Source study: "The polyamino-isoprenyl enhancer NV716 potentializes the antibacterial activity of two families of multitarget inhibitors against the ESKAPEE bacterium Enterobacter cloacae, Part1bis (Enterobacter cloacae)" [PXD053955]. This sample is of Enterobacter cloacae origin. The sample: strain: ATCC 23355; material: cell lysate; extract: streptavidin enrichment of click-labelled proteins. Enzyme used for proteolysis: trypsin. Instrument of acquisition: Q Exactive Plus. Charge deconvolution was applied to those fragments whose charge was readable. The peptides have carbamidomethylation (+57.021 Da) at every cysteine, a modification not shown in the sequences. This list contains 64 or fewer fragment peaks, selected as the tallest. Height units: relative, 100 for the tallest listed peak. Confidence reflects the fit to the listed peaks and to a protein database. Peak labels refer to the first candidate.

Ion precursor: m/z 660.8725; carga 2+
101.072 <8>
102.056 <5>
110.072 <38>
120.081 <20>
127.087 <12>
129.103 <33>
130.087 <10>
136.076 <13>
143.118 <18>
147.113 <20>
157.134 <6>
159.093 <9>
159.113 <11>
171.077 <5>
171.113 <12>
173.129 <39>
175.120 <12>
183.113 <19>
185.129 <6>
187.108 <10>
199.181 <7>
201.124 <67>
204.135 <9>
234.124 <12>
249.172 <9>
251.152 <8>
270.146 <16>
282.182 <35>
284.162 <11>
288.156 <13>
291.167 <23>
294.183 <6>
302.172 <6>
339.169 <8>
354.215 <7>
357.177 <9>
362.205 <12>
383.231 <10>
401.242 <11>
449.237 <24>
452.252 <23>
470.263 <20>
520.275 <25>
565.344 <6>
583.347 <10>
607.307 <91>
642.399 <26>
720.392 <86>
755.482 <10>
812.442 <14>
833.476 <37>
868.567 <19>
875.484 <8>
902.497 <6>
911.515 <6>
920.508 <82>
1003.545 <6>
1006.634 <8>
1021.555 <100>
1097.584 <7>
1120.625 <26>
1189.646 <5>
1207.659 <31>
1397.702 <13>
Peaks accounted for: 147.113 y1 +K, 204.135 y2 +G, 291.167 y3 +S, 362.205 y4 +A, 449.237 y5 +S, 520.275 y6 +A, 607.307 y7 +S, 720.392 y8 +L, 833.476 y9 +L, 920.508 y10 +S, 1021.555 y11 +T, 1120.625 y12 +V, 1207.659 y13 +S, 201.124 b2 +IS, 401.242 b4 +VT, 129.103 y1-H2O, 130.087 y1-NH3, 187.108 y2-NH3, 902.497 y10-H2O, 1003.545 y11-H2O, 1189.646 y13-H2O, 183.113 b2-H2O, 282.182 b3-H2O, 383.231 b4-H2O, 470.263 b5-H2O, 583.347 b6-H2O, 173.129 a2, 270.146 internal SVT-H2O, 284.162 internal TSL-H2O, 288.156 internal SVT, 302.172 internal TSL
Ranking:
1. ISVTSLLSASASGK - very high
Mods: none
Formula: C56H101N15O21
Theoretical neutral mass: 1319.7296 Da
Precursor error: +0.6 ppm
Intensity explained: 70%
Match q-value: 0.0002
Precursor neutral mass: 1319.730 Da
Order taken from the database: none